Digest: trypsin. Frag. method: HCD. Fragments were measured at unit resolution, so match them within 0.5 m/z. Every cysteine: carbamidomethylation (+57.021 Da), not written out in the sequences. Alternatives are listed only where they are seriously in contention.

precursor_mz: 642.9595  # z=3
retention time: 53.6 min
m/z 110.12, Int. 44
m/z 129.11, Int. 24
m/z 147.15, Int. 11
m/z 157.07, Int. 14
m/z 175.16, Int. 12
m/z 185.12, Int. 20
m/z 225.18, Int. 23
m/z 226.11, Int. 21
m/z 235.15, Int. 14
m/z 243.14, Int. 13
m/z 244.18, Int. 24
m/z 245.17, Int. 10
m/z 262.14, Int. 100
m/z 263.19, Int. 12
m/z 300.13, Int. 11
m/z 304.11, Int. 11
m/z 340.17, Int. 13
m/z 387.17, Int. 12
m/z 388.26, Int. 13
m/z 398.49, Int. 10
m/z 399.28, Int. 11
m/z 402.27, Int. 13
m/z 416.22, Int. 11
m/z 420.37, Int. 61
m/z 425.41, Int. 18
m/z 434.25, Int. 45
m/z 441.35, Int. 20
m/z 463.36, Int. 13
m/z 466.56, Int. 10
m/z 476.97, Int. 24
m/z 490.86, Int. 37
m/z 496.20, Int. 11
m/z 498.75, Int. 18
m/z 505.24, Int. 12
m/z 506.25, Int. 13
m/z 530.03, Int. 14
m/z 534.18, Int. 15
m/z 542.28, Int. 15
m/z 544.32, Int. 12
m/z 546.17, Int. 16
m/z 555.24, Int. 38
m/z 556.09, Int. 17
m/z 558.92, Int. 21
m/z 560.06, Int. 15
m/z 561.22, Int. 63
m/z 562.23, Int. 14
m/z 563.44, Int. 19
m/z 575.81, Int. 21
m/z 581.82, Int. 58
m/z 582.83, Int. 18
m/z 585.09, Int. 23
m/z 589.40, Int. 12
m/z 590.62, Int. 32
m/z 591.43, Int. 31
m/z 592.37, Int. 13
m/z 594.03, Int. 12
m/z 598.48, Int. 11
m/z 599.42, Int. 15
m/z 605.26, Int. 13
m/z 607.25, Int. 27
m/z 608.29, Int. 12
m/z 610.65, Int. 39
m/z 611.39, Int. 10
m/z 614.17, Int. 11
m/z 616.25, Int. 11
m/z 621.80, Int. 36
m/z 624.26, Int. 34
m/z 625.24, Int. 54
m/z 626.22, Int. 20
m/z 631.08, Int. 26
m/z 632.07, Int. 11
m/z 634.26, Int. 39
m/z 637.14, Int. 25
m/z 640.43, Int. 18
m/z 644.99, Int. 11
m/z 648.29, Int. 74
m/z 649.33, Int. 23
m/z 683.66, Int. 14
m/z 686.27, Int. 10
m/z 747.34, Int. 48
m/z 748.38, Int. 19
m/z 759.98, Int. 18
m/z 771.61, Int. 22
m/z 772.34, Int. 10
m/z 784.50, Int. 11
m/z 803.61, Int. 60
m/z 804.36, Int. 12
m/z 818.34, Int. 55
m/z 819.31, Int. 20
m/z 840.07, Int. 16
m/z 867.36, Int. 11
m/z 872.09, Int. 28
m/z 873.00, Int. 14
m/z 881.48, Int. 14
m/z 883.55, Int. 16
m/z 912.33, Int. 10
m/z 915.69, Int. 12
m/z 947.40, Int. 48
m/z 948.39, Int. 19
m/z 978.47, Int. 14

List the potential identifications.
PSHSSM[Oxidation]SHLEAVSPSDSR (99%)

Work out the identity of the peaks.
y2 at 262.14, y6 at 648.29, y5 at 561.22, y15^2 at 803.61, y16^3 or b11-18^2 at 581.82, y8 at 818.34, b6-18 at 625.24, y7 at 747.34, y9 at 947.40, b8^2 at 434.25, Imm-H at 110.12, y17^3 at 610.65, b10^2 at 555.24, b9^2 at 490.86, b11^2 at 590.62, y16^2 at 872.09, y6 isotope at 649.33, b2 at 185.12, y8 isotope at 819.31, b6-18 isotope at 626.22, y7 isotope at 748.38, y9 isotope at 948.39, y14^2 at 759.98, b12^2 at 640.43, y11^2 at 599.42, a2 or y1-18 at 157.07, y5 isotope at 562.23, y1 at 175.16, b5 at 496.20, b8 at 867.36, b3-18 at 304.11

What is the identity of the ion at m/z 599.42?
mz=599.42; ion=y11^2; description=the last 11 residues (HLEAVSPSDSR), charge 2+